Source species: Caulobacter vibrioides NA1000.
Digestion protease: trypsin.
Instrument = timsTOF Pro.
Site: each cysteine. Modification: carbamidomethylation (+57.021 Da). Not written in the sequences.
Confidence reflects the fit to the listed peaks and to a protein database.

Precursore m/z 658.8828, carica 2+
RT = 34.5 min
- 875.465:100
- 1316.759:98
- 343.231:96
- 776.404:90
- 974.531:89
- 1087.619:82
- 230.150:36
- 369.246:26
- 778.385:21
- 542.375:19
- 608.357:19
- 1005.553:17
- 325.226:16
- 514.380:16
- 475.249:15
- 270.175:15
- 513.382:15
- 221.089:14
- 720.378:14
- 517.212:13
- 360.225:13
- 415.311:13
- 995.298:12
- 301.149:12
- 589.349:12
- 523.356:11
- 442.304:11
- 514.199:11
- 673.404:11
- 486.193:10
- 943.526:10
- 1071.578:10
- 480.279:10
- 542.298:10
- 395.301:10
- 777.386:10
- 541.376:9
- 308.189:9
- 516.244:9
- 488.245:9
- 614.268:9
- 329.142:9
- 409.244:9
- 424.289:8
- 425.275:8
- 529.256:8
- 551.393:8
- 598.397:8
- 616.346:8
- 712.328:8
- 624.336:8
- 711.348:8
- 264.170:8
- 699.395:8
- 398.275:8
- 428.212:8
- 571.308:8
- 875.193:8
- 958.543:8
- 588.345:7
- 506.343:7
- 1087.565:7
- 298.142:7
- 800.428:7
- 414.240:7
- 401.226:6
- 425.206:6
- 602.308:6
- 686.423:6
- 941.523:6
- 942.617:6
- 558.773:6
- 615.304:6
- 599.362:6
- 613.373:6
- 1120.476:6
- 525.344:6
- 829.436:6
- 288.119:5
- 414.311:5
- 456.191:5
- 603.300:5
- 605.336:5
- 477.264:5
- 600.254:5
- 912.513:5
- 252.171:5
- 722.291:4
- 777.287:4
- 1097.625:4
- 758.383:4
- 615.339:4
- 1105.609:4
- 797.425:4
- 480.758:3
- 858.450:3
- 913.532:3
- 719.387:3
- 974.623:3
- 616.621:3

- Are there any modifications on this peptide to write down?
  The answer is no.

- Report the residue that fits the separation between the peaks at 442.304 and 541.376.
  gap=99.072; residue=valine (V); residue mass=99.068

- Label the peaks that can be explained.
  y3 at 360.225 | y4 at 475.249 | y5 at 588.345 | y6 at 719.387 | y7 at 776.404 | y8 at 875.465 | y9 at 974.531 | y10 at 1087.619 | y11^2+ at 608.357 | b2 at 230.150 | b3 at 343.231 | b4 at 442.304 | b5 at 541.376 | b6 at 598.397 | b10 at 1071.578 | y5-NH3 at 571.308 | y7-H2O at 758.383 | y8-NH3 at 858.450 | y11-H2O^2+ at 599.362 | b3-H2O at 325.226 | b4-H2O at 424.289 | b4-NH3 at 425.275 | b5-H2O at 523.356 | a4 at 414.311 | parent at 1316.759

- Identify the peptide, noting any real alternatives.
  TKLVVGMLDNVK (0.99)

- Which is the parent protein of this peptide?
  Serine protease, peptidase family S9A (CCNA_03802, A0A0H3CD87), residues 371 to 382.

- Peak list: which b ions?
  b2, b3, b4, b5, b6 and b10.

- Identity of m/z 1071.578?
  Peak at m/z 1071.578, assigned b10: the first 10 residues (TKLVVGMLDN), charge 1+.

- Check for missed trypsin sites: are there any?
  1 (after K2).